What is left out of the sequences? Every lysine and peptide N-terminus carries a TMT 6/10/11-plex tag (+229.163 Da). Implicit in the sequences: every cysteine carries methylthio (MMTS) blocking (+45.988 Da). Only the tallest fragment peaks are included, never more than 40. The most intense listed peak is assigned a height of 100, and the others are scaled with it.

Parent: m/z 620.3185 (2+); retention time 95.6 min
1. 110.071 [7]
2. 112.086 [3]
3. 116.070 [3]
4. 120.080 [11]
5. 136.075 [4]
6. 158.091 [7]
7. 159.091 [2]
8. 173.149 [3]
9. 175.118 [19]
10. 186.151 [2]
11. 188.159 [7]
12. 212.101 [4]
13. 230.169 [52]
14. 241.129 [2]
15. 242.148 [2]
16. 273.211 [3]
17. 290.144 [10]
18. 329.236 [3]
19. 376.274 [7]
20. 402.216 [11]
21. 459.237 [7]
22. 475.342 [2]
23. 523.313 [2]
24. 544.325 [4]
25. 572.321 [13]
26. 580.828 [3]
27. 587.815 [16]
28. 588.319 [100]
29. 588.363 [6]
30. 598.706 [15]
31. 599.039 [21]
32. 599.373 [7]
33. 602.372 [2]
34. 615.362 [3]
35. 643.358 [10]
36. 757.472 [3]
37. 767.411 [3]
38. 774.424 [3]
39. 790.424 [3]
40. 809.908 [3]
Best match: GDGLAFQM[+15.9949]R
How sure: 99%
Not ruled out: none
Chemical formula: C50[13C]4H87N14[15N]O16S
Bonds covered: 6 of 8
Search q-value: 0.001
Precursor neutral mass: 1238.622 Da
Order not shown by the fragments: G1-D2, Q7-M8
Ions assigned: imm. R-NH3 at 112.086, imm. F at 120.080, y1-NH3 at 158.091, y1 at 175.118, intact tag at 230.169, internal GLA at 242.148, b2 at 402.216, b3 at 459.237, a4 at 544.325, b4 at 572.321, prec-CH4SO++ at 588.319, a5 at 615.362, b5 at 643.358, y7-CH4SO at 774.424, b6 at 790.424

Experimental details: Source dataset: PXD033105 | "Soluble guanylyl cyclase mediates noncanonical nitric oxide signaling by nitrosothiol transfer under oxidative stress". Organisms in this study: Mus musculus and Rattus norvegicus. Proteolytic enzyme: trypsin. MS/MS acquired on Q Exactive HF.